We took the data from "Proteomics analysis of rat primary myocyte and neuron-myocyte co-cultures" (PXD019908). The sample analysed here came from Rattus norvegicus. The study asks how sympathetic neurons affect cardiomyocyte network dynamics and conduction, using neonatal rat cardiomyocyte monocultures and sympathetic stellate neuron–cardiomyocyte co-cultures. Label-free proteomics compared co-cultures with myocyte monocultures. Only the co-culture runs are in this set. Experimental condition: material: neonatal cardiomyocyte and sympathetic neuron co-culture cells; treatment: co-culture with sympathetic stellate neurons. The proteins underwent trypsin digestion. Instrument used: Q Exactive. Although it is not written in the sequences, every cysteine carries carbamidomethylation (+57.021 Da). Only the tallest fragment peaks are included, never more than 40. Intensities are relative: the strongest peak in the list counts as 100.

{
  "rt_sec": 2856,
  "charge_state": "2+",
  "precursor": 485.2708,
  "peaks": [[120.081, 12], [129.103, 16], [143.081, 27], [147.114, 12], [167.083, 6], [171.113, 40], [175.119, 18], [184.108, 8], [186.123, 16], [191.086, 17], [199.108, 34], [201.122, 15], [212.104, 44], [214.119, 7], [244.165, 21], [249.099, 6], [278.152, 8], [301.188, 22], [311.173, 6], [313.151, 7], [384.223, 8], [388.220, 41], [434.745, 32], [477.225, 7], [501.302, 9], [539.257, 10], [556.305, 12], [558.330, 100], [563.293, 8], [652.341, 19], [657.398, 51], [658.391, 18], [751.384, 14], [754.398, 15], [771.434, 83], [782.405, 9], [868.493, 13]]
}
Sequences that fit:
1. TPNVGISGPK - almost certain
Molecular formula: C42H72N12O14
Error: -2.1 ppm
Matched intensity: 78%
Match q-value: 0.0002
Protein match: AHNAK nucleoprotein (Ahnak, A0ABK0LFP9)
Residues: 4727-4736
Organism: Rattus norvegicus
Stretches of unproven order: none
Annotation: y1-H2O at 129.103 | y1 at 147.114 | a2 at 171.113 | int PN-CO at 184.108 | int NV-CO at 186.123 | b2 at 199.108 | int IS at 201.122 | int PN at 212.104 | int NV at 214.119 | y2 at 244.165 | y3 at 301.188 | int PNV at 311.173 | b3 at 313.151 | int NVGI at 384.223 | y4 at 388.220 | y9(2+) at 434.745 | y5 at 501.302 | y6 at 558.330 | b7-NH3 at 652.341 | y7 at 657.398 | y8-NH3 at 754.398 | y8 at 771.434 | y9 at 868.493